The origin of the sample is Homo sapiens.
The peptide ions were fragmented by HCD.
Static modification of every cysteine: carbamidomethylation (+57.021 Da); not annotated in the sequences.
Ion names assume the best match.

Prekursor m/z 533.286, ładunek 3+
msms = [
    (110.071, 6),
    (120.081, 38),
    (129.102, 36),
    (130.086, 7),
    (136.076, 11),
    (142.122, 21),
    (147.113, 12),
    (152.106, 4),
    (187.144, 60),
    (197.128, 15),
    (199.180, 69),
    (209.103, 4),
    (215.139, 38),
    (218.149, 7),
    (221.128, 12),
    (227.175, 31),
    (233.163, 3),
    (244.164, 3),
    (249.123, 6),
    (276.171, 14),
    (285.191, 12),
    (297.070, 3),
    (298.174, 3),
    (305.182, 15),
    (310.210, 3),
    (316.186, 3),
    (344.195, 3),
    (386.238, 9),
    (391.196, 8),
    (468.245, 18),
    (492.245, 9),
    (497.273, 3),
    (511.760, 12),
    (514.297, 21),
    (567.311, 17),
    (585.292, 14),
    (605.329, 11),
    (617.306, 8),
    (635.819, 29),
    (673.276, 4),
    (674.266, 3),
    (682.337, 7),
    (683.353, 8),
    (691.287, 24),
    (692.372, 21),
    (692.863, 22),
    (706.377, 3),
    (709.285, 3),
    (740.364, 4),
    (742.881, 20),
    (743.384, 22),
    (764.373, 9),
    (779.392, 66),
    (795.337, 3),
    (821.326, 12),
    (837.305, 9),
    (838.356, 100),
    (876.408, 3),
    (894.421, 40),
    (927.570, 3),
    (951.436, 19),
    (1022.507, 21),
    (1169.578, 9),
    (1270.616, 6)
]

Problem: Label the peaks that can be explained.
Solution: y1 +K (147.113) | y2 +A (218.149) | y3 +S (305.182) | y4 +Y (468.245) | y5 +V (567.311) | y6 +D (682.337) | y7 +P (779.392) | y8 +D (894.421) | y9 +K (1022.507) | y9²⁺ (511.760) | y10 +F (1169.578) | y10²⁺ (585.292) | y11 +T (1270.616) | y11²⁺ (635.819) | y13²⁺ +TL (742.881) | b2 +IT (215.139) | y1-H2O (129.102) | y1-NH3 (130.086) | y8-H2O (876.408) | y12-H2O²⁺ (683.353) | b2-H2O (197.128) | b3-H2O (310.210) | a2 (187.144) | int TF-CO (221.128) | int TF (249.123) | int FK (276.171) | int TLT-H2O (298.174) | int TLT (316.186) | int FKD (391.196) | int TFKD (492.245) | Imm-F (120.081) | Imm-Y (136.076) | y13²⁺+i (743.384)

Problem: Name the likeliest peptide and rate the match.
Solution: ITLTFKDPDVYSAK
Confidence: 99%

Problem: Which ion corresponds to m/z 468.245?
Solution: At m/z 468.245 the ion is y4, which denotes the last 4 residues (YSAK), charge 1+.